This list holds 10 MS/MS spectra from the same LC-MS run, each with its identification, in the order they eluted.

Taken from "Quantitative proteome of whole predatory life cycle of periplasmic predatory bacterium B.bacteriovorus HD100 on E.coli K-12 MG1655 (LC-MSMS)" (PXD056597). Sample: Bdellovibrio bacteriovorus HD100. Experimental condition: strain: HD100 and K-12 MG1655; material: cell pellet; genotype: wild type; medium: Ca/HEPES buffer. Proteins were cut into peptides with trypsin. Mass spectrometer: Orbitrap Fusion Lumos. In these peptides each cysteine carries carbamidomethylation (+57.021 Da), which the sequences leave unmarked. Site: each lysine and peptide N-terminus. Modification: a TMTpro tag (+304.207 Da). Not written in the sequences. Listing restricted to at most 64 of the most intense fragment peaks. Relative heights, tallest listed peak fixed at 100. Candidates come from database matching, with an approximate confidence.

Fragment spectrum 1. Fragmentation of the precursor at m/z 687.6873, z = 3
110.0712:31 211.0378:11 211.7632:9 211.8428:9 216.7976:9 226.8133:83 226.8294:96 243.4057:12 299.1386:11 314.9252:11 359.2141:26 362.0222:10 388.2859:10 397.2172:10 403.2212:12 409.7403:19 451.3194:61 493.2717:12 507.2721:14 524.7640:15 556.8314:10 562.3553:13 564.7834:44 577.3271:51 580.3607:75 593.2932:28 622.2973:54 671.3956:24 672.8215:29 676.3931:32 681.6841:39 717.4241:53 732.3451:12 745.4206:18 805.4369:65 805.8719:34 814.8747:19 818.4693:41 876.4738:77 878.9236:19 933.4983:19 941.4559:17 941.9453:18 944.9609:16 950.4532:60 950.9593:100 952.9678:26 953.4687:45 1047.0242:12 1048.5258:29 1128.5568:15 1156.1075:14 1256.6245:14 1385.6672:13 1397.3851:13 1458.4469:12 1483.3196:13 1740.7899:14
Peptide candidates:
#1 SGQVEAHDDTHEK (0.99)
PTMs: only the fixed ones | Chemical formula: C74[13C]14H139N21[15N]4O31 | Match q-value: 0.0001 | Source protein: Phosphoenolpyruvate synthase (ppsA, Q6MIK2) | Position in protein: 633-645 | Neutral mass: 2060.040 Da
Fragment matches:
110.07	imm H
359.21	y3^2
409.74	y4^2
451.32	y1
507.27	b7^2
524.76	y6^2
562.36	y2-H2O
564.78	b8^2
577.33	b3
580.36	y2
593.29	y7^2
622.30	b9^2
672.82	b10^2
676.39	b4
681.68	precursor-H2O^3
717.42	y3
732.35	b11-H2O^2
805.44	b5
805.87	b12^2
818.47	y4
876.47	b6
933.50	y5
1048.53	y6
1128.56	b8
1256.62	y8
1385.67	y9

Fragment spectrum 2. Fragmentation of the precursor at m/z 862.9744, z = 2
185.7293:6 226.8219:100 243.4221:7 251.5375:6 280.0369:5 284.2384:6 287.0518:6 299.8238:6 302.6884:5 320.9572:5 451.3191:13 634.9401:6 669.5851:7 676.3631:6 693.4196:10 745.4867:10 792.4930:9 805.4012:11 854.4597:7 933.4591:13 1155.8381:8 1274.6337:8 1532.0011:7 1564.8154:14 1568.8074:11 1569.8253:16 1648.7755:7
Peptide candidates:
#1 EQNEQVNQK (0.99)
PTMs: only the fixed ones | Chemical formula: C60[13C]14H123N17[15N]4O25 | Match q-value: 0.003 | Source protein: Uncharacterized protein (Bd1473, Q6MMZ6) | Position in protein: 163-171 | Neutral mass: 1723.934 Da
Fragment matches:
451.32	y1
676.36	b3
693.42	y3
792.49	y4
805.40	b4
854.46	precursor-NH3^2
933.46	b5
1274.63	b8

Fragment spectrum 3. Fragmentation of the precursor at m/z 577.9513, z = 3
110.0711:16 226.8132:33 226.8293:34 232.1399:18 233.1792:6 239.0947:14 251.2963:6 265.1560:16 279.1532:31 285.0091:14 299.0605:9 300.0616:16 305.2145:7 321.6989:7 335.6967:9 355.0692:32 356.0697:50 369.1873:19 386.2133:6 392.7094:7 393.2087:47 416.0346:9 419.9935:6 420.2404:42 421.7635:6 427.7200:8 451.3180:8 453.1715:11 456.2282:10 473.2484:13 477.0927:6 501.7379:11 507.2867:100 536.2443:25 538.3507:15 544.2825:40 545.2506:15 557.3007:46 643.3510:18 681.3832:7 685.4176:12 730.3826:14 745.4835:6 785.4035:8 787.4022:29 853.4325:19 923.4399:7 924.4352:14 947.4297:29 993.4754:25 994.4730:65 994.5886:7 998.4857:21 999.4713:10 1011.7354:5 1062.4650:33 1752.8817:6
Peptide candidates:
#1 DHLDCGSVASPNR (0.99)
PTMs: only the fixed ones | Chemical formula: C64[13C]7H115N21[15N]2O25S | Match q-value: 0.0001 | Source protein: Urocanate hydratase (hutU, Q6MJM2) | Position in protein: 440-452 | Neutral mass: 1730.832 Da
Fragment matches:
110.07	imm H
279.15	b2^2
305.21	cleaved tag
335.70	b3^2
369.19	y3-NH3
386.21	y3
393.21	b4^2
420.24	b1
473.25	y4
501.74	b6^2
536.24	b7-H2O^2
544.28	y5
545.25	b7^2
557.30	b2
643.35	y6
730.38	y7
785.40	b4
787.40	y8
947.43	y9
1062.47	y10

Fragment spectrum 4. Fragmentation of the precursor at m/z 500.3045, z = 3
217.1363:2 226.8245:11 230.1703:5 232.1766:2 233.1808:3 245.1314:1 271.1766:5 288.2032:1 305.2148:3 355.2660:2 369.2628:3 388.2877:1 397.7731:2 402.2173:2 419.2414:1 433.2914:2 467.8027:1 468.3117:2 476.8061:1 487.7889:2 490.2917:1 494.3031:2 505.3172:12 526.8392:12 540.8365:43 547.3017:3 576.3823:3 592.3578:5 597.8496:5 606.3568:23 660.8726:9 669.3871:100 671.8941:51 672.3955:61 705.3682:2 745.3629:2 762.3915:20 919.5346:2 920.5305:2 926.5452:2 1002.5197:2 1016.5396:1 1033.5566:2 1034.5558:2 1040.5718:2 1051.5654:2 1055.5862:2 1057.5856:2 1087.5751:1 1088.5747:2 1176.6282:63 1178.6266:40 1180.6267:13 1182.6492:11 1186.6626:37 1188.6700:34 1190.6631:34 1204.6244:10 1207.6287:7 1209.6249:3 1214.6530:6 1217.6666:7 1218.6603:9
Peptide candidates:
#1 KGASGAMIR (0.99)
PTMs: only the fixed ones | Chemical formula: C52[13C]14H117N15[15N]4O17S | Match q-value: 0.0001 | Source protein: Probable cytosol aminopeptidase (pepA, Q6MH10) | Position in protein: 482-490 | Neutral mass: 1497.892 Da
Fragment matches:
271.18	y2-NH3
288.20	y2
305.21	cleaved tag
369.26	b1^2
397.77	b2^2
402.22	y3-NH3
419.24	y3
433.29	b3^2
467.80	b4-H2O^2
476.81	b4^2
494.30	precursor-H2O^3
505.32	b5^2
540.84	b6^2
547.30	y5
606.36	b7^2
705.37	y7
745.36	y8-NH3
762.39	y8

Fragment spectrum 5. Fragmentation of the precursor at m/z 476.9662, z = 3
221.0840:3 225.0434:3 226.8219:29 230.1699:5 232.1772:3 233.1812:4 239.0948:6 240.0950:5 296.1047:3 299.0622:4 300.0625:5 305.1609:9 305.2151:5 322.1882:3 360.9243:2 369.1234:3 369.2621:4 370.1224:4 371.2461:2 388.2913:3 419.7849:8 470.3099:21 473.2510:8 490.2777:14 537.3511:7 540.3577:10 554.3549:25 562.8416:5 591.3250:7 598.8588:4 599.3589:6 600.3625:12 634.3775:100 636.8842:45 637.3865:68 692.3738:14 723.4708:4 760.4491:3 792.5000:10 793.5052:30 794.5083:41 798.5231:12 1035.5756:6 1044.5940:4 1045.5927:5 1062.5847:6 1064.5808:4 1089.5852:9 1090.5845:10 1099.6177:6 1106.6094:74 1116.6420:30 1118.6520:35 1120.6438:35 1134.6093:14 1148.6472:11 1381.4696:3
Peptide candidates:
#1 KTTPAFR (0.90)
PTMs: only the fixed ones | Chemical formula: C53[13C]14H111N13[15N]4O16 | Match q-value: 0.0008 | Source protein: Probable nicotinate-nucleotide pyrophosphorylase [carboxylating] (nadC, Q6MJL3) | Position in protein: 129-135 | Neutral mass: 1427.877 Da
Fragment matches:
305.16	y2-NH3
305.22	cleaved tag
322.19	y2
369.26	b1^2
419.78	b2^2
470.31	b3^2
473.25	y4-NH3
490.28	y4
554.35	b5^2
591.33	y5
692.37	y6

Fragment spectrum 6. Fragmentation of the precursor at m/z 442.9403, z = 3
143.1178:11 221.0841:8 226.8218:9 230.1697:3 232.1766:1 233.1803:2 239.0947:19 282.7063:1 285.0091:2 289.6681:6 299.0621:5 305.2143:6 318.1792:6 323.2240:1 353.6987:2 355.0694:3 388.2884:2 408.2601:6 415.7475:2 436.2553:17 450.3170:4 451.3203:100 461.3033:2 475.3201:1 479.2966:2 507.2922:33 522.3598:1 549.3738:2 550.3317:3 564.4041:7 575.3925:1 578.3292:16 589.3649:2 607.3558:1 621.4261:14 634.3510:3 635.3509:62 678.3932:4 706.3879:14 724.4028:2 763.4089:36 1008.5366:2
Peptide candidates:
#1 MAAGAGIK (0.99)
PTMs: only the fixed ones | Chemical formula: C46[13C]14H105N11[15N]4O15S | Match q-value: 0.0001 | Source protein: Major outer membrane protein (Bd0427, Q6MQN4) | Position in protein: 313-320 | Neutral mass: 1325.799 Da
Fragment matches:
282.71	y2^2
305.21	cleaved tag
408.26	a1
436.26	b1
451.32	y1
479.30	a2
507.29	b2
550.33	a3
564.40	y2
578.33	b3
607.36	a4
621.43	y3
635.35	b4
678.39	a5
706.39	b5
763.41	b6

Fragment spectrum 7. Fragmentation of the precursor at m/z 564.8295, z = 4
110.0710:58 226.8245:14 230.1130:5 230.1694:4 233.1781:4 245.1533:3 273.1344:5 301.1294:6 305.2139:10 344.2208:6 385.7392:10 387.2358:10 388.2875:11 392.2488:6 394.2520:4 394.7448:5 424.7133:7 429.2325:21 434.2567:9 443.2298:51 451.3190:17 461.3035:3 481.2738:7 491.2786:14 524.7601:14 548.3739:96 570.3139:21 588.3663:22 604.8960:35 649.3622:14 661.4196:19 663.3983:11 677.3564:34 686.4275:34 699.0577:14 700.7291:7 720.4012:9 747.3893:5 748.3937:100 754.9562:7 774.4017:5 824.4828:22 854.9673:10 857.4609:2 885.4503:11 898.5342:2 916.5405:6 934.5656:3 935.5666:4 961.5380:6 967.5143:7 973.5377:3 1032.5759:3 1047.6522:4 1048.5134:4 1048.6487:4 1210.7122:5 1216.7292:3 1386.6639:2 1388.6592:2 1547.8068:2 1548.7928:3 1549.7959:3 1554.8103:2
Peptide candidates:
#1 EGWAHYLKDPK (0.99)
PTMs: only the fixed ones | Chemical formula: C87[13C]21H165N19[15N]6O26 | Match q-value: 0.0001 | Source protein: Thiamine pyrimidine synthase (nrtA, Q6MLI9) | Position in protein: 231-241 | Neutral mass: 2255.289 Da
Fragment matches:
110.07	imm H
273.13	internal-HY-CO
301.13	internal-HY
305.21	cleaved tag
434.26	b1
443.23	b5^2
451.32	y1
491.28	b2
524.76	b6^2
548.37	y2
570.31	b9^3
604.90	y5^2
649.36	a3
661.42	internal-LKD
663.40	y3
677.36	b3
686.43	y6^2
720.40	a4
748.39	b4
754.96	y7^2
824.48	internal-YLKD
854.97	b9^2
857.46	a5
885.45	b5
1048.51	b6

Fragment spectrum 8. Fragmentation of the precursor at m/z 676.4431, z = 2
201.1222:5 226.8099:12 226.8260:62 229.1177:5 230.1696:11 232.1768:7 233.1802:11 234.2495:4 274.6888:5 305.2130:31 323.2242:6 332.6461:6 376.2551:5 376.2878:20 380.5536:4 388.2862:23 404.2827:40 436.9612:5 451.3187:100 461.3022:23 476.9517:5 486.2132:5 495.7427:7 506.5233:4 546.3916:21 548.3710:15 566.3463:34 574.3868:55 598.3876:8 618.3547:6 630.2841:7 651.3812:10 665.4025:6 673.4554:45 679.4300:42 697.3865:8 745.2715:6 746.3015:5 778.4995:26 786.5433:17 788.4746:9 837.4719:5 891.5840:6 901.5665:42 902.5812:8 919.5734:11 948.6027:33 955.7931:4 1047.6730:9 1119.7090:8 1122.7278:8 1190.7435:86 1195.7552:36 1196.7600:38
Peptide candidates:
#1 VGLVLDK (0.99)
PTMs: only the fixed ones | Chemical formula: C50[13C]14H112N10[15N]4O16 | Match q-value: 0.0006 | Neutral mass: 1350.872 Da
Fragment matches:
201.12	internal-LD-CO
229.12	internal-LD
305.21	cleaved tag
376.29	a1
404.28	b1
451.32	y1
461.30	b2
546.39	a3
566.35	y2
574.39	b3
673.46	b4
679.43	y3
778.50	y4
786.54	b5
891.58	y5
901.57	b6
948.60	y6

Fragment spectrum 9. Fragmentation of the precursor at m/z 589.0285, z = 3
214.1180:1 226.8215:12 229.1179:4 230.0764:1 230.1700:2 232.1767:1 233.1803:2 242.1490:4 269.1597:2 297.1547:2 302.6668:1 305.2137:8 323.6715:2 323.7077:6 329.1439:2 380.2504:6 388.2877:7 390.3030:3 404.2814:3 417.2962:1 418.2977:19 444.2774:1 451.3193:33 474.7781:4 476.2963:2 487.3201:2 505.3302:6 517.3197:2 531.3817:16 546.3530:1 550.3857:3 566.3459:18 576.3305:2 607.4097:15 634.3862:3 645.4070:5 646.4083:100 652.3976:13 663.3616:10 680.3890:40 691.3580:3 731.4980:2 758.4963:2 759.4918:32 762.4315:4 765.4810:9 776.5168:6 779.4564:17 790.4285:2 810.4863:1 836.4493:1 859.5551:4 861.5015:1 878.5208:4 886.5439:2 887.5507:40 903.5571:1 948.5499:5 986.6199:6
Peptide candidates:
#1 LIDLQVVNDK (0.99)
PTMs: only the fixed ones | Chemical formula: C67[13C]14H139N15[15N]4O23 | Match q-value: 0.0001 | Source protein: Uncharacterized protein (Bd0086, Q6MRJ3) | Position in protein: 441-450 | Neutral mass: 1764.064 Da
Fragment matches:
214.12	internal-VN
229.12	internal-ID
230.08	internal-ND
242.15	internal-LQ
305.21	cleaved tag
329.14	internal-VND
390.30	a1
418.30	b1
451.32	y1
531.38	b2
566.35	y2
646.41	b3
663.36	y3-NH3
680.39	y3
731.50	a4
759.49	b4
762.43	y4-NH3
779.46	y4
859.56	a5
861.50	y5-NH3
878.52	y5
887.55	b5
986.62	b6

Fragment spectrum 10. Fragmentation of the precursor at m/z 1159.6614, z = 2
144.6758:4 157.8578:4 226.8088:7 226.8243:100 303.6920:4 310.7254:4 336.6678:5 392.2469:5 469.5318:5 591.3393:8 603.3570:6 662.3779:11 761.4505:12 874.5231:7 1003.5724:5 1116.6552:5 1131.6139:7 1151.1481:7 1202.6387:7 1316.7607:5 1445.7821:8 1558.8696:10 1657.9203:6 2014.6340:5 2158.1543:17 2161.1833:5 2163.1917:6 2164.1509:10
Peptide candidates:
#1 SAQAVIELAAEGATVPFIAR (0.90)
PTMs: only the fixed ones | Chemical formula: C98[13C]7H173N25[15N]2O31 | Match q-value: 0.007 | Source protein: S1 motif domain-containing protein (Bd0954, Q6MPA5) | Position in protein: 20-39 | Neutral mass: 2317.308 Da
Fragment matches:
392.25	b1
591.34	b3
603.36	y5
662.38	b4
761.45	b5
874.52	b6
1003.57	b7
1116.66	b8
1131.61	y11
1151.15	precursor-NH3^2
1202.64	y12